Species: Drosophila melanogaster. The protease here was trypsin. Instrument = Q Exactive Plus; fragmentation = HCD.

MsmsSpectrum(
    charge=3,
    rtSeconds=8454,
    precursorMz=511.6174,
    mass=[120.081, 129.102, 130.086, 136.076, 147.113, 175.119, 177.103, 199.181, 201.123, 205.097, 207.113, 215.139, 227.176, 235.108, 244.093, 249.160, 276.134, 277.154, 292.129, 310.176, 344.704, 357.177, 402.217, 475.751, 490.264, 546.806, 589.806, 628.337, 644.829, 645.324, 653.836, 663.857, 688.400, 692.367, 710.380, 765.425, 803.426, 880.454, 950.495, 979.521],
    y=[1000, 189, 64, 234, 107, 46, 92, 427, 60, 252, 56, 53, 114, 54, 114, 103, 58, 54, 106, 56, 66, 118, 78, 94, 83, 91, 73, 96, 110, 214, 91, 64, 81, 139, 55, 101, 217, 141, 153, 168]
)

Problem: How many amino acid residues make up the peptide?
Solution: 13 amino acid residues.

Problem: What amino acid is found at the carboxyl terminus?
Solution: Lysine (K)

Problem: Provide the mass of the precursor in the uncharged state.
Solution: 1531.830 Da, from (m/z − 1.00728) × 3.

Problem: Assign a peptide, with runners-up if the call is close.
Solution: LLQDLFN[Deamidated]GKELNK (0.99)

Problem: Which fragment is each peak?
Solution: immonium F = 120.081 | y(1)-H2O = 129.102 | y(1)-NH3 = 130.086 | y(1) = 147.113 | a(2) = 199.181 | b(2) = 227.176 | internal QD = 244.093 | y(6) 2+ = 344.704 | internal LQD = 357.177 | y(7) 2+ = 402.217 | y(8) 2+ = 475.751 | y(10) 2+ = 589.806 | b(11)-NH3 2+ = 628.337 | y(11)-H2O 2+ = 644.829 | y(11)-NH3 2+ = 645.324 | y(11) 2+ = 653.836 | y(6) = 688.400 | y(12) 2+ = 710.380 | y(7) = 803.426 | y(8) = 950.495

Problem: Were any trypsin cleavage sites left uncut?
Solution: 1, located after K9.